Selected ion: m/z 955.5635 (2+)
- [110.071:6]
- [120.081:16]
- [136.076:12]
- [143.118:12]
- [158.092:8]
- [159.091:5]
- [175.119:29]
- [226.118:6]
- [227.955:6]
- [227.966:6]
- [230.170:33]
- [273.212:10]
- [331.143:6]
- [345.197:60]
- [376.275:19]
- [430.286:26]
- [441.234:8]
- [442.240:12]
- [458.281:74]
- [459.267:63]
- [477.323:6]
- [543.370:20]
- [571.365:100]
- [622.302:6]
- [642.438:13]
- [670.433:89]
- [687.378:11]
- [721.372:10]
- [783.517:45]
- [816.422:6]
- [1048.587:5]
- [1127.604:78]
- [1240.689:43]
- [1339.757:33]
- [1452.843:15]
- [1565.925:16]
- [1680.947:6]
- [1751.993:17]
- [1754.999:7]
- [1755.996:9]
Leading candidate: (+229.16)-DLLVLPTLELDNGLR
Assignment confidence: 0.99
Next best: none
PTMs: a TMT 6/10/11-plex tag on the N-terminus
Monoisotopic mass: 1909.1087 Da
Precursor error: +2.0 ppm
Bonds covered: 9 of 14
Protein: Methionine--tRNA ligase, cytoplasmic (MetRS, A1ZBE9)
Taxon: Drosophila melanogaster
Measured neutral mass: 1909.112 Da
Order not fixed by the main ion series: P6-L8, L10-D11, N12-L14
What each peak is:
158.092 → y1-NH3
175.119 → y1
230.170 → whole tag
345.197 → b1
430.286 → a2
441.234 → PTLE internal
442.240 → y4-NH3
458.281 → b2
459.267 → y4
543.370 → a3
571.365 → b3
642.438 → a4
670.433 → b4
687.378 → y6
783.517 → b5
816.422 → y7
1127.604 → y10
1240.689 → y11
1339.757 → y12
1452.843 → y13

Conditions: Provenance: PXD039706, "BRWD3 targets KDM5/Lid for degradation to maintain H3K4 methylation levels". The biological material was derived from Drosophila melanogaster. Sample conditions: material: embryos; time: 18-24 h after egg laying; extract: anti-HA immunoprecipitation; mixed conditions: BRWD3-HA IP and Oregon-R control IP, 3 replicates each. Peptides were generated by digestion with trypsin. MS/MS on Orbitrap Fusion, fragmentation by HCD.